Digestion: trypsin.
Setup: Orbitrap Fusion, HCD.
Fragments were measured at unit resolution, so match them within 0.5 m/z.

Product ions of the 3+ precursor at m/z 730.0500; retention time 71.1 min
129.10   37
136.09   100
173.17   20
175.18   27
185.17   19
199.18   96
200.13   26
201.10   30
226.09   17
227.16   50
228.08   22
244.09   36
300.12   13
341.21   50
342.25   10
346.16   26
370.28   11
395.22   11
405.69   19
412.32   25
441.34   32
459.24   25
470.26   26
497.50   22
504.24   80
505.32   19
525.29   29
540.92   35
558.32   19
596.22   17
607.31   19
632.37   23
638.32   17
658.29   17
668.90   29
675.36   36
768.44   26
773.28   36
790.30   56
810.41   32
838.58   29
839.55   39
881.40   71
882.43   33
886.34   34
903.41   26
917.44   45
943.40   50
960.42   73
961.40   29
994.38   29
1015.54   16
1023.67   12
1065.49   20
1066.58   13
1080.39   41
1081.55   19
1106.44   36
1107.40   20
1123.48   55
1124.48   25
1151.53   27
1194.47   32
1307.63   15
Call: IINEPTAAALAYGLDK(+43.01)GTGNR
Probability: 90%
Runners-up: none found
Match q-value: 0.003
Neutral mass: 2187.128 Da
Residues whose order the peaks leave open: P5-A7, G17-T18, G19-N20
Fragment matches: 136.09 = immonium Y, 175.18 = y1, 199.18 = a2, 227.16 = b2, 341.21 = b3, 346.16 = y3, 370.28 = b7++, 405.69 = b8++, 470.26 = b4, 504.24 = y5, 505.32 = y5 isotope, 658.29 = y6-NH3, 675.36 = y6, 773.28 = y7-NH3, 790.30 = y7, 810.41 = b8, 881.40 = b9, 882.43 = b9 isotope, 903.41 = y8, 943.40 = y9-NH3, 960.42 = y9, 961.40 = y9 isotope, 994.38 = b10, 1065.49 = b11, 1066.58 = b11 isotope, 1123.48 = y10, 1124.48 = y10 isotope, 1194.47 = y11, 1307.63 = y12